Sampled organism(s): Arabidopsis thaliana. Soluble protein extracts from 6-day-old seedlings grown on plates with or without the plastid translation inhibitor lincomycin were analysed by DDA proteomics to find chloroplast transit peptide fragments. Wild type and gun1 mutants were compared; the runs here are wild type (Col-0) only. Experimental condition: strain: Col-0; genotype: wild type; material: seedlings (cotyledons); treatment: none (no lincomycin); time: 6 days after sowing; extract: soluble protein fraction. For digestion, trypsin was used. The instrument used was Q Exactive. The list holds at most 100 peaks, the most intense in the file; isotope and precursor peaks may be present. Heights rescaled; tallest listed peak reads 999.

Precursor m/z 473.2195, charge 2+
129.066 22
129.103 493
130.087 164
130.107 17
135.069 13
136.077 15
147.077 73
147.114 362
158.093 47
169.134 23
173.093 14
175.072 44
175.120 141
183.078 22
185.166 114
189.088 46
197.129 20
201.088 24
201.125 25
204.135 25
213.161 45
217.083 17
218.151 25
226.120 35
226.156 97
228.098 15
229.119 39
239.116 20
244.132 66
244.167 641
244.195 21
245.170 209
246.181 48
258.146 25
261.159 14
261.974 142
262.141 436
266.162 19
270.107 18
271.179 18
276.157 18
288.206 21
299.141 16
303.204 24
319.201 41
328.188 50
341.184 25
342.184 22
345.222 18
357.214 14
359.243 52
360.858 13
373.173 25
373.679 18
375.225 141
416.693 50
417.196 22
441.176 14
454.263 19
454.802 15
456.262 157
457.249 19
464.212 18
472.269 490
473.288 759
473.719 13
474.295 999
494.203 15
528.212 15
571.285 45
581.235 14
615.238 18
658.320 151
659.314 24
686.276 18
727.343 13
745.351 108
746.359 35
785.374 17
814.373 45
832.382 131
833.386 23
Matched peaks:
147.114: y1
218.151: y2
319.201: y3
456.262: y4
571.285: y5
658.320: y6
745.351: y7
373.173: y7++
832.382: y8
416.693: y8++
201.088: b2
129.103: y1-H2O
130.087: y1-NH3
201.125: y2-NH3
727.343: y7-H2O
814.373: y8-H2O
183.078: b2-H2O
270.107: b3-H2O
173.093: a2
464.212: precursor-H2O++
441.176: internal-SDHT
130.107: y1-H2O isotope
417.196: y8++ isotope
746.359: y7 isotope
833.386: y8 isotope
Match: (+42.01)-ASSSDHTAK (99%)
PTMs: acetylation on the N-terminus
Elemental formula: C37H60N12O17
Calculated monoisotopic mass: 944.4199 Da
Bond coverage: 8 of 8
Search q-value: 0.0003
Measured neutral mass: 944.424 Da
Residues whose order the peaks leave open: none